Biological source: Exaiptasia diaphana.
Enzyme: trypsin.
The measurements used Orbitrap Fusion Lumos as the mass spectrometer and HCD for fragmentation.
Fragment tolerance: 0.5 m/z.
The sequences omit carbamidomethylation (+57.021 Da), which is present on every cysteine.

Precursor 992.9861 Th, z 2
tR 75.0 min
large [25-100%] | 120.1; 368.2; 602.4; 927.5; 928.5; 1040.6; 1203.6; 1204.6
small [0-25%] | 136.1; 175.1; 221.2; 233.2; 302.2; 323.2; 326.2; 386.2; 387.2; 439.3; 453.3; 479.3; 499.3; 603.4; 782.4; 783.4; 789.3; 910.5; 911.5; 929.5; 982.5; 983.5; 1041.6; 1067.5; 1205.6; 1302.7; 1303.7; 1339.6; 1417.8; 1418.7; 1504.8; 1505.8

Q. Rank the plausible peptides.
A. YGFISDVYIPLDYYTR [0.99]

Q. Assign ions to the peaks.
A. 120.1 (imm F) | 175.1 (y1) | 221.2 (b2) | 368.2 (b3) | 439.3 (y3) | 453.3 (a4) | 602.4 (y4) | 603.4 (y4 M+1) | 782.4 (b7) | 910.5 (y7-NH3) | 911.5 (y15++) | 927.5 (y7) | 928.5 (y7 M+1) | 1040.6 (y8) | 1041.6 (y8 M+1) | 1203.6 (y9) | 1204.6 (y9 M+1) | 1302.7 (y10) | 1303.7 (y10 M+1) | 1417.8 (y11) | 1418.7 (y11 M+1) | 1504.8 (y12) | 1505.8 (y12 M+1)

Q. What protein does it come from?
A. Serine/arginine-rich splicing factor 10 (A0A913XPA0), residues 33 to 48.